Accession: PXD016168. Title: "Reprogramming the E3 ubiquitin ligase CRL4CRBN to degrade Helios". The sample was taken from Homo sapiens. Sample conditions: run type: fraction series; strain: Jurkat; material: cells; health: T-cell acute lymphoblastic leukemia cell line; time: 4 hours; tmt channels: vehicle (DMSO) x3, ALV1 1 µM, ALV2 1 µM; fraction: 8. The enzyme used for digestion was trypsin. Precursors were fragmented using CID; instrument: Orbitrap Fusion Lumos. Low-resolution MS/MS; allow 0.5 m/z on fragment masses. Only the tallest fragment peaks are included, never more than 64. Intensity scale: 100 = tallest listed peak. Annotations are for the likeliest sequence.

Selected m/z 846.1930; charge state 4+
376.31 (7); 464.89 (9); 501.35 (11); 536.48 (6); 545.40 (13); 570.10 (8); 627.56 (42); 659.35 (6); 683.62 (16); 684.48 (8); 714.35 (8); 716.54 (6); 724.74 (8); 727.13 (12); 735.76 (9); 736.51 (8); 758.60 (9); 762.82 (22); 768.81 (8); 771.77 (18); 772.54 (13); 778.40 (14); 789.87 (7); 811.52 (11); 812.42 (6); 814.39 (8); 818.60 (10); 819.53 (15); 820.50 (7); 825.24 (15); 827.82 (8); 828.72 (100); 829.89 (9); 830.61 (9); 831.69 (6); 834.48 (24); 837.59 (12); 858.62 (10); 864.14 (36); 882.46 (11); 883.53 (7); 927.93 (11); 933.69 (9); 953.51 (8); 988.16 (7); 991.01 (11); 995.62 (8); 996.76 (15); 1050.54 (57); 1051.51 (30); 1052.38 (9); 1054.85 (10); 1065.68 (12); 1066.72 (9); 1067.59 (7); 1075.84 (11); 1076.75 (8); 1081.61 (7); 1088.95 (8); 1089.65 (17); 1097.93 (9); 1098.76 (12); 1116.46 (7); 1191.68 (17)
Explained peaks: 953.51: y8 | 1050.54: y9 | 864.14: y15^2+ | 464.89: b4^2+ | 570.10: b6^2+ | 627.56: b7^2+ | 828.72: b11^2+ | 933.69: b13^2+ | 991.01: b14^2+ | 1054.85: b15^2+ | 778.40: b17^3+ | 858.62: b20^3+ | 1051.51: y9 iso1
Candidates:
- [TMT6plex]-NINK[TMT6plex]PLDISSDPLNQSHPSGMLC[Carbamidomethyl]VMR - 0.99
PTMs: a TMT 6/10/11-plex tag on the N-terminus, a TMT 6/10/11-plex tag on K4 and carbamidomethylation on C23
Elemental formula: C138[13C]8H243N39[15N]2O44S3
Theoretical neutral mass: 3380.7409 Da
Precursor error: +0.6 ppm
Matched intensity: 39%
Precursor neutral mass: 3380.743 Da
Order not fixed by the main ion series: N1-K4, P5-L6, I8-D11, P12-L13, S16-H17, S19-G20, M21-R26